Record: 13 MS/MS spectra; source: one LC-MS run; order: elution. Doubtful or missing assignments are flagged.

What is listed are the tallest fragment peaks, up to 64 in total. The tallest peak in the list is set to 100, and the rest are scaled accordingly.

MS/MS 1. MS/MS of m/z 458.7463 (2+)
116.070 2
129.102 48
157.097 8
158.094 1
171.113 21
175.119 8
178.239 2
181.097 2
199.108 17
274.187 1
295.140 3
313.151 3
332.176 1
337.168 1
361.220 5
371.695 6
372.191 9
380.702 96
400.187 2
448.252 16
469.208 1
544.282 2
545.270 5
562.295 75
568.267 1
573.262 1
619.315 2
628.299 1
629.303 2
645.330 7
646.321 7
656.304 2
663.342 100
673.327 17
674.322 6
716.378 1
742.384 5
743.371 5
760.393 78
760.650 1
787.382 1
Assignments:
* 175.119 = y1 +R
* 274.187 = y2 +V
* 361.220 = y3 +S
* 448.252 = y4 +S
* 562.295 = y5 +N
* 663.342 = y6 +T
* 332.176 = y6^2
* 760.393 = y7 +P
* 380.702 = y7^2
* 157.097 = b2 +GV
* 158.094 = y1-NH3
* 544.282 = y5-H2O
* 545.270 = y5-NH3
* 645.330 = y6-H2O
* 646.321 = y6-NH3
* 743.371 = y7-NH3
* 371.695 = y7-H2O^2
* 372.191 = y7-NH3^2
* 129.102 = a2
* 171.113 = internal-PT-CO
* 181.097 = internal-PT-H2O
* 199.108 = internal-PT
* 295.140 = internal-PTN-H2O
* 313.151 = internal-PTN
Assignment: GVPTNSSVR
Conf.: confident

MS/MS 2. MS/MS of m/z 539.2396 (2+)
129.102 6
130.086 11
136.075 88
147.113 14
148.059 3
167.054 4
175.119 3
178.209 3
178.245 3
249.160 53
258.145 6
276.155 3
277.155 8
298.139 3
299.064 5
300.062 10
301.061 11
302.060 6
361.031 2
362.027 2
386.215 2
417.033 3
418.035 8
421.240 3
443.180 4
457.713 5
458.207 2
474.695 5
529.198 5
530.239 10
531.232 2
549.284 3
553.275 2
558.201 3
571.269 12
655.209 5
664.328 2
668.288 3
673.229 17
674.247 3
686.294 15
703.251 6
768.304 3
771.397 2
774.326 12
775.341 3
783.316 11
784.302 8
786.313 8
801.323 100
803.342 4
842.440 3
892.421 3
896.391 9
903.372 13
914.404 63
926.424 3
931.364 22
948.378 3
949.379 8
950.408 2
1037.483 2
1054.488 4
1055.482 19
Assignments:
* 147.113 = y1 +K
* 276.155 = y2 +E
* 549.284 = y5 +SSV
* 686.294 = y6 +D[+21.9819]
* 801.323 = y7 +D
* 914.404 = y8 +L
* 457.713 = y8^2
* 277.155 = b2 +YL
* 529.198 = b4 +DD[+21.9819]
* 703.251 = b6 +SS
* 931.364 = b8 +VE
* 129.102 = y1-H2O
* 130.086 = y1-NH3
* 258.145 = y2-H2O
* 668.288 = y6-H2O
* 783.316 = y7-H2O
* 896.391 = y8-H2O
* 784.302 = b7-H2O
* 249.160 = a2
* 903.372 = a8
* 530.239 = prec-H2O^2
* 136.075 = imm. Y
Assignment: YLDDSSVEK + a sodium ion in place of a proton (+21.982 Da) (site open)
Conf.: fairly confident

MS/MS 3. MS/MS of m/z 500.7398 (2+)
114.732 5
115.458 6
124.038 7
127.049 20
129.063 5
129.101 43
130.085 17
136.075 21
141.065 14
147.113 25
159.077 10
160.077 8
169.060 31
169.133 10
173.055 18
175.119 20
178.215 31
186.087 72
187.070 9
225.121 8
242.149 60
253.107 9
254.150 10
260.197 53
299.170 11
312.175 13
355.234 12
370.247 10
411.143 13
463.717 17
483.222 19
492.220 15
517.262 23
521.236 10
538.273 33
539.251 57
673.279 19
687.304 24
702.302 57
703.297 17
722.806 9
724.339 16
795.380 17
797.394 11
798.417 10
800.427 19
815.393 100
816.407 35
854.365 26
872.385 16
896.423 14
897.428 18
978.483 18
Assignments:
* 147.113 = y1 +K
* 539.251 = y5
* 702.302 = y6 +Y
* 815.393 = y7 +L
* 186.087 = b2 +GQ
* 299.170 = b3 +L
* 854.365 = b8
* 129.101 = y1-H2O
* 130.085 = y1-NH3
* 521.236 = y5-H2O
* 797.394 = y7-H2O
* 463.717 = y8-NH3^2
* 169.060 = b2-NH3
* 492.220 = prec-NH3^2
* 141.065 = internal-TG-H2O
* 159.077 = internal-TG
* 242.149 = internal-QL
* 136.075 = imm. Y
Assignment: GQLYPTGDK with a sodium ion in place of a proton (+21.982 Da); the site is not settled
Conf.: tentative
Other possibilities: GQIYPTGDK and a sodium ion in place of a proton (+21.982 Da), position not fixed by the fragments, doubtful
Mass alone cannot separate the I and L versions.

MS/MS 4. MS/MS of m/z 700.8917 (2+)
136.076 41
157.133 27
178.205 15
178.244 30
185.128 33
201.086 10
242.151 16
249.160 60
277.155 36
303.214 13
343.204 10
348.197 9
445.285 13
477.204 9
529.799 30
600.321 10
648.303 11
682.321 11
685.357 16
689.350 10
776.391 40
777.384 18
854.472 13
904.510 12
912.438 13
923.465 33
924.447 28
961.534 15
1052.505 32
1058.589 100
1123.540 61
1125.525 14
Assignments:
* 445.285 = y4
* 904.510 = y9
* 961.534 = y10 +G
* 1058.589 = y11 +P
* 529.799 = y11^2
* 185.128 = b2 +AL
* 242.151 = b3 +G
* 343.204 = b4 +T
* 600.321 = y13-NH3^2
* 157.133 = a2
Assignment: ALGTPGSSVSVAVQK
Conf.: fairly confident

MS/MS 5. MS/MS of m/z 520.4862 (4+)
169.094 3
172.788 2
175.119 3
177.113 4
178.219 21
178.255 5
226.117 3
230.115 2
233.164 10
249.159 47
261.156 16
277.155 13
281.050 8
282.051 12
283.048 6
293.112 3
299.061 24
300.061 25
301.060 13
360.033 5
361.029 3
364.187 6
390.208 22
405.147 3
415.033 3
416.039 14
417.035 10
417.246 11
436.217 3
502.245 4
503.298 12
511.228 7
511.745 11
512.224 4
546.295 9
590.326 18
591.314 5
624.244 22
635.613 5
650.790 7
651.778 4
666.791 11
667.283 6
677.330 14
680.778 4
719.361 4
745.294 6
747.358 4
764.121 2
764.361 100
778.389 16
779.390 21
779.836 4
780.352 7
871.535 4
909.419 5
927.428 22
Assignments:
* 175.119 = y1 +R
* 390.208 = y3 +SQ
* 503.298 = y4 +I
* 590.326 = y5 +S
* 719.361 = y6 +E
* 635.613 = y15^3
* 624.244 = b10^2
* 680.778 = b11^2 +I
* 745.294 = b12^2 +E
Assignment: SSLEKEEYENIESISQR, carrying a calcium ion in place of two protons (+37.947 Da) at an undetermined site
Conf.: tentative

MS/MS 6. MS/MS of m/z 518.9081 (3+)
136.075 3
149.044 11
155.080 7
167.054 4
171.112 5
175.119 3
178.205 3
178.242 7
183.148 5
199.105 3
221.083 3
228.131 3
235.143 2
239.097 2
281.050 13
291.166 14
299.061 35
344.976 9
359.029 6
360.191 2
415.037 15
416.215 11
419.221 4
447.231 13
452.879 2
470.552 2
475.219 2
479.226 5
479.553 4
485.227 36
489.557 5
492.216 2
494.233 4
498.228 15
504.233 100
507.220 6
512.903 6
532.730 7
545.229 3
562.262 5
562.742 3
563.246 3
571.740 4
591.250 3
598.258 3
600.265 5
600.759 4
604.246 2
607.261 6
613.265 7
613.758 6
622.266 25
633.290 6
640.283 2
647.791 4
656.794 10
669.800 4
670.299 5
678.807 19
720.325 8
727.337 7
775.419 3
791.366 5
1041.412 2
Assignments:
* 175.119 = y1 +R
* 447.231 = y4 +SQG
* 562.262 = y5 +D
* 633.290 = y6 +A
* 720.325 = y7 +S
* 791.366 = y8 +A
* 571.740 = y11^2 +E[+37.9469]AI
* 622.266 = y12^2 +T
* 678.807 = y13^2 +I
* 727.337 = y14^2 +P
* 485.227 = y14^3
* 199.105 = b2 +TP
* 545.229 = y5-NH3
* 562.742 = y11-H2O^2
* 613.265 = y12-H2O^2
* 613.758 = y12-NH3^2
* 669.800 = y13-H2O^2
* 670.299 = y13-NH3^2
* 171.112 = a2
* 512.903 = prec-H2O^3
* 563.246 = y11-H2O^2 iso1
Assignment: TPITEAIASADSQGR plus a calcium ion in place of two protons (+37.947 Da), site not determined
Conf.: fairly confident

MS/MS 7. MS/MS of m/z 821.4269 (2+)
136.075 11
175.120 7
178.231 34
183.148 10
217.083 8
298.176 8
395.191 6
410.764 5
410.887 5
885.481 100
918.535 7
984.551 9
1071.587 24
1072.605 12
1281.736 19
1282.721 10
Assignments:
* 175.120 = y1 +R
* 885.481 = y9
* 984.551 = y10 +V
* 1071.587 = y11 +S
* 1281.736 = y13 +PI
* 217.083 = b2 +DT
* 298.176 = internal-SPI
Assignment: DTGSPISVPVGADTLGR
Conf.: fairly confident

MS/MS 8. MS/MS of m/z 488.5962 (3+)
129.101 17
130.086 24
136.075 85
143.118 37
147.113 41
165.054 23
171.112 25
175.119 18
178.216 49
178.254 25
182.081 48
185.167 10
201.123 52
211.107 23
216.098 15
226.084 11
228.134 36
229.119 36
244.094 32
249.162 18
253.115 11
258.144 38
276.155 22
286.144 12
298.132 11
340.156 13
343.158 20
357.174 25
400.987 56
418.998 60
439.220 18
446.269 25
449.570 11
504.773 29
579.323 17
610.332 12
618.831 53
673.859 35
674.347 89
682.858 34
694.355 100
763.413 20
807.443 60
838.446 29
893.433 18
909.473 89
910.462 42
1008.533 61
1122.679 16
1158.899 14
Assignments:
* 147.113 = y1 +K
* 276.155 = y2 +E
* 446.269 = y4 +GI
* 909.473 = y8
* 1008.533 = y9 +V
* 504.773 = y9^2
* 618.831 = y11^2 +DI
* 682.858 = y12^2 +Q
* 228.134 = b2 +VQ
* 343.158 = b3 +D
* 129.101 = y1-H2O
* 130.086 = y1-NH3
* 258.144 = y2-H2O
* 673.859 = y12-H2O^2
* 674.347 = y12-NH3^2
* 211.107 = b2-NH3
* 439.220 = b4-NH3
* 357.174 = internal-QDI
Assignment: VQDIVAEQLGIEK + a sodium ion in place of a proton (+21.982 Da) (site open)
Conf.: fairly confident

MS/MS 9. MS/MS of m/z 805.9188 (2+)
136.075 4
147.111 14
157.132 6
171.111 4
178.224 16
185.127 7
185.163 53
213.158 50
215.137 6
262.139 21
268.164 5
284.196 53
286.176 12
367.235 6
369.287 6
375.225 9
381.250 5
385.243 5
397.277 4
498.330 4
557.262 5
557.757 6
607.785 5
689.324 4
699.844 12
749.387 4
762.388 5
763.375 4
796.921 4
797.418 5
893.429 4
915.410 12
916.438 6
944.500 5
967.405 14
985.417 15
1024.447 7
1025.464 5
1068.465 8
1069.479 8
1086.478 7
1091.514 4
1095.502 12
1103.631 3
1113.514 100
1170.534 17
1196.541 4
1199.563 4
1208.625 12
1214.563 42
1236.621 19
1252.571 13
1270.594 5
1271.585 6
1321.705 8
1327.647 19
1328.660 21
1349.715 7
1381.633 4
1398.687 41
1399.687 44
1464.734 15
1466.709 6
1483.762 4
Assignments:
* 147.111 = y1 +K
* 262.139 = y2 +D
* 375.225 = y3 +L
* 915.410 = y7
* 1113.514 = y9 +PT
* 557.262 = y9^2
* 1214.563 = y10 +T
* 607.785 = y10^2
* 1327.647 = y11 +L
* 1398.687 = y12 +A
* 699.844 = y12^2
* 749.387 = y13^2 +V
* 213.158 = b2 +LV
* 284.196 = b3 +A
* 397.277 = b4 +L
* 498.330 = b5 +T
* 944.500 = b9
* 1236.621 = b11 +YE
* 1349.715 = b12 +L
* 1464.734 = b13 +D
* 1095.502 = y9-H2O
* 1196.541 = y10-H2O
* 185.163 = a2
* 369.287 = a4
* 1208.625 = a11
* 1321.705 = a12
* 796.921 = prec-H2O^2
* 797.418 = prec-NH3^2
* 286.176 = internal-ALT
* 136.075 = imm. Y
* 1328.660 = y11 iso1
* 1399.687 = y12 iso1
Assignment: LVALTPTPEYELDK, carrying a sodium ion in place of a proton (+21.982 Da) at an undetermined site
Conf.: fairly confident

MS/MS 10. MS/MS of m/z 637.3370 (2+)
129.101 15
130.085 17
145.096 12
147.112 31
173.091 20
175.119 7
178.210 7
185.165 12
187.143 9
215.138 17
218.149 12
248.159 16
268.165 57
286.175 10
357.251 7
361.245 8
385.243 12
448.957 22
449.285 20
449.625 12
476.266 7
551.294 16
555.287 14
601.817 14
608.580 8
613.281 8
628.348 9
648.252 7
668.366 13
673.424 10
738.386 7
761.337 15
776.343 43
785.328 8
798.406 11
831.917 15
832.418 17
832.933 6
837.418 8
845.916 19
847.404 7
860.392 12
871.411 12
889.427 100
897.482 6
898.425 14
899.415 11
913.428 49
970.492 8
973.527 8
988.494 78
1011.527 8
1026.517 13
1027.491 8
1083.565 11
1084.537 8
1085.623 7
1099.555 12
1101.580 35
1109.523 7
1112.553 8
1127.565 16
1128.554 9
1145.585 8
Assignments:
* 147.112 = y1 +K
* 248.159 = y2 +T
* 361.245 = y3 +L
* 476.266 = y4 +D
* 613.281 = y5 +D[+21.9819]
* 776.343 = y6 +Y
* 889.427 = y7 +I
* 988.494 = y8 +V
* 1101.580 = y9 +L
* 551.294 = y9^2
* 601.817 = y10^2 +T
* 173.091 = b2 +AT
* 286.175 = b3 +L
* 385.243 = b4 +V
* 798.406 = b7 +IYD[+21.9819]
* 913.428 = b8 +D
* 1026.517 = b9 +L
* 1127.565 = b10 +T
* 129.101 = y1-H2O
* 130.085 = y1-NH3
* 871.411 = y7-H2O
* 970.492 = y8-H2O
* 1083.565 = y9-H2O
* 268.165 = b3-H2O
* 145.096 = a2
* 357.251 = a4
* 187.143 = internal-TL-CO
* 215.138 = internal-TL
Assignment: ATLVIYDDLTK with a sodium ion in place of a proton (+21.982 Da); the site is not settled
Conf.: fairly confident

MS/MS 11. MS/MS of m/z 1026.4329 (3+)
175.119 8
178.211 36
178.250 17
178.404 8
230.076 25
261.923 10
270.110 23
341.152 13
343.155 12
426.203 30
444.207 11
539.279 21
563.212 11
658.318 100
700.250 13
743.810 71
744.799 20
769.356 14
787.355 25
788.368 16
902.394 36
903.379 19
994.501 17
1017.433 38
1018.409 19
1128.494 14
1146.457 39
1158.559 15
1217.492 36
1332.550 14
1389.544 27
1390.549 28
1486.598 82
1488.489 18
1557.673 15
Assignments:
* 658.318 = y6
* 787.355 = y7 +E
* 902.394 = y8 +D
* 1146.457 = y10 +ED
* 1217.492 = y11 +A
* 1389.544 = y13 +GD
* 1486.598 = y14 +P
* 743.810 = y14^2
* 230.076 = b2 +DN
* 343.155 = b3 +L
* 444.207 = b4 +T
* 769.356 = y7-H2O
* 426.203 = b4-H2O
* 539.279 = b5-H2O
* 270.110 = internal-PGD
* 1390.549 = y13 iso1
Assignment: DNLTLWSSSDADVDAPGDAEDDEPREGAE selected as M+1
Conf.: fairly confident

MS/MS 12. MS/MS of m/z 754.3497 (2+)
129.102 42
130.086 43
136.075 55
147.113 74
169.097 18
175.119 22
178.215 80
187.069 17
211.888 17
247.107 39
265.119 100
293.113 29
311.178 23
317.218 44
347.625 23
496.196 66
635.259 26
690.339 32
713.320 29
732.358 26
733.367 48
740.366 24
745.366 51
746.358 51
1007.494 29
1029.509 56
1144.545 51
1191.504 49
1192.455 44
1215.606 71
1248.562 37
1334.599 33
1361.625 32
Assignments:
* 147.113 = y1 +K
* 317.218 = y3 +GL
* 1029.509 = y9
* 1144.545 = y10 +D
* 1215.606 = y11 +A
* 293.113 = b2 +EY
* 129.102 = y1-H2O
* 130.086 = y1-NH3
* 1361.625 = y12-NH3
* 265.119 = a2
* 136.075 = imm. Y
Assignment: EYADGLELYDGLK and a sodium ion in place of a proton (+21.982 Da), position not fixed by the fragments
Conf.: tentative

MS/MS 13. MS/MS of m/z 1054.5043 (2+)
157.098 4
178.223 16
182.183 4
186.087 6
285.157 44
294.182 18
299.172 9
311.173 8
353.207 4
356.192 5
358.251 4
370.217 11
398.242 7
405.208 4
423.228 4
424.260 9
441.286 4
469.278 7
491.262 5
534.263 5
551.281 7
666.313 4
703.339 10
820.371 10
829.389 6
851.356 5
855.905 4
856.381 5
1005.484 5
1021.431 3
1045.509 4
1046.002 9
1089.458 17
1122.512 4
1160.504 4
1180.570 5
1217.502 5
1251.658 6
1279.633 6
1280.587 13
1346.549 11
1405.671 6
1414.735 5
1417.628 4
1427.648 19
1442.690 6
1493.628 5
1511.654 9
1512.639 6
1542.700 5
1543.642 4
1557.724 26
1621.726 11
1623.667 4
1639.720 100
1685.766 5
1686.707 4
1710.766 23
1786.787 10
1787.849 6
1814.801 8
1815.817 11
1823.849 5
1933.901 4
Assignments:
* 294.182 = y2 +FK
* 423.228 = y3 +E
* 551.281 = y4 +Q
* 666.313 = y5 +D
* 1405.671 = y12
* 1542.700 = y13 +D[+21.9819]
* 1639.720 = y14 +P
* 820.371 = y14^2
* 1710.766 = y15 +A
* 1823.849 = y16 +L
* 157.098 = b2 +VG
* 285.157 = b3 +Q
* 398.242 = b4 +L
* 469.278 = b5 +A
* 703.339 = b7 +PD[+21.9819]
* 1180.570 = b12
* 1279.633 = b13 +V
* 1442.690 = b14 +Y
* 1557.724 = b15 +D
* 1685.766 = b16 +Q
* 1814.801 = b17 +E
* 405.208 = y3-H2O
* 534.263 = y4-NH3
* 1621.726 = y14-H2O
* 1933.901 = y17-H2O
* 441.286 = a5
* 1045.509 = prec-H2O^2
* 1046.002 = prec-NH3^2
* 186.087 = internal-GQ
* 299.172 = internal-GQL
* 1815.817 = b17 iso1
Assignment: VGQLAPDFSATAVYDQEFK with a sodium ion in place of a proton (+21.982 Da); the site is not settled
Conf.: fairly confident

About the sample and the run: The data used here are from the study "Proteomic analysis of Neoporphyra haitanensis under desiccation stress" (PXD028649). Source species: Pyropia haitanensis. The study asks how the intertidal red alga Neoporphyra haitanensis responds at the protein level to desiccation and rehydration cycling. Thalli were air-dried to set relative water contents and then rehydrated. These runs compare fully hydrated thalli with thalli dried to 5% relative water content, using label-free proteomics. Sample conditions: material: thalli; treatment: desiccation to 5% relative water content. The proteins had been digested by trypsin. Instrument used: Orbitrap Fusion Lumos. Fragmentation used: HCD.